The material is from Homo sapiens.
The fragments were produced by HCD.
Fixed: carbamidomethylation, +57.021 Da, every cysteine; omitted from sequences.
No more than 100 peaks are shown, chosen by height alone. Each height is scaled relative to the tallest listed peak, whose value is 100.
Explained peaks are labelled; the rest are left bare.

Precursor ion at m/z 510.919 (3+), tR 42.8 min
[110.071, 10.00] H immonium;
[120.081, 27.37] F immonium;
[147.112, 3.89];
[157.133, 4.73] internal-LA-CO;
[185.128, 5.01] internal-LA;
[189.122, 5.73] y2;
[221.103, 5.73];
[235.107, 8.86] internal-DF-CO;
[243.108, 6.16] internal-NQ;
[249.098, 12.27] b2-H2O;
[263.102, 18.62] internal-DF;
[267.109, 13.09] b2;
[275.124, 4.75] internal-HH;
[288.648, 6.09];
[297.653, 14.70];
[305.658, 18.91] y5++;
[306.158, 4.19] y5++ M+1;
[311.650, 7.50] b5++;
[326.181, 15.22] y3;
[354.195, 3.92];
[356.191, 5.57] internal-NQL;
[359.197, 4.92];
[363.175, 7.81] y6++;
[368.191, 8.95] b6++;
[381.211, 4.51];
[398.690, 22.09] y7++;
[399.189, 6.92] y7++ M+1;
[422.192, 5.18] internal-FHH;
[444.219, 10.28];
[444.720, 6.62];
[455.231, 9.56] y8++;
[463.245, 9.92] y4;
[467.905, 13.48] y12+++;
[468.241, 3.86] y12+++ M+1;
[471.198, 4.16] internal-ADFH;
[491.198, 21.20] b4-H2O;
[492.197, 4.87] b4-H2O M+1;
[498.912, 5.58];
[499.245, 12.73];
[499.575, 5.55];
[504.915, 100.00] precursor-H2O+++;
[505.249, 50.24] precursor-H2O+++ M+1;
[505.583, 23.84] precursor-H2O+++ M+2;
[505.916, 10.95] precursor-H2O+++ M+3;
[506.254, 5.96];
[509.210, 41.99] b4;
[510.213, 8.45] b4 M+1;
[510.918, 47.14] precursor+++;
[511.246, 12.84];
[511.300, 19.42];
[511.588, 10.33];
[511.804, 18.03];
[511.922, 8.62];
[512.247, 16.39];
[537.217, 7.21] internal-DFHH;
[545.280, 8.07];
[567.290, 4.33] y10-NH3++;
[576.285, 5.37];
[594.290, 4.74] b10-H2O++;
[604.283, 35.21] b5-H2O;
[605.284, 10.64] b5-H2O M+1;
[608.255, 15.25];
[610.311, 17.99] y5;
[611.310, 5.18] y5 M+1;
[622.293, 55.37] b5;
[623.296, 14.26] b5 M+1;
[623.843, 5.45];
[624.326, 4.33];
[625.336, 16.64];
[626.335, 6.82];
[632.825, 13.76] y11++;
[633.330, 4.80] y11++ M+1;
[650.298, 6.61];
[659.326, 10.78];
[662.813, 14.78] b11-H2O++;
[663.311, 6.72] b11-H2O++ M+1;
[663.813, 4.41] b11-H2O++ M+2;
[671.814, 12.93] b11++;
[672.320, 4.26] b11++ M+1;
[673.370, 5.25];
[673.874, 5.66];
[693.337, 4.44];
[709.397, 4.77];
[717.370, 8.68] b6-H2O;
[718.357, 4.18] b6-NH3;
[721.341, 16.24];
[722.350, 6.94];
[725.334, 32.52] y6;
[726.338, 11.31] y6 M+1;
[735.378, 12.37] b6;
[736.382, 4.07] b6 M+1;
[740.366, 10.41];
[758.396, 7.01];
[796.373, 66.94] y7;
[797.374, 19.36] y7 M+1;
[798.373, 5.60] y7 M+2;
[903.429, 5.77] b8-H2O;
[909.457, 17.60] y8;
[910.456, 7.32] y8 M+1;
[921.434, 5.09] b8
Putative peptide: EHNQLLADFHHIG
Match probability: 99%
Not ruled out: none close
Mods: none
Molecular formula: C68H99N21O20
Intensity explained: 76%
Protein's organism: Homo sapiens
Precursor neutral mass: 1529.735 Da
Residues the ladder does not order: N3-Q4, I12-G13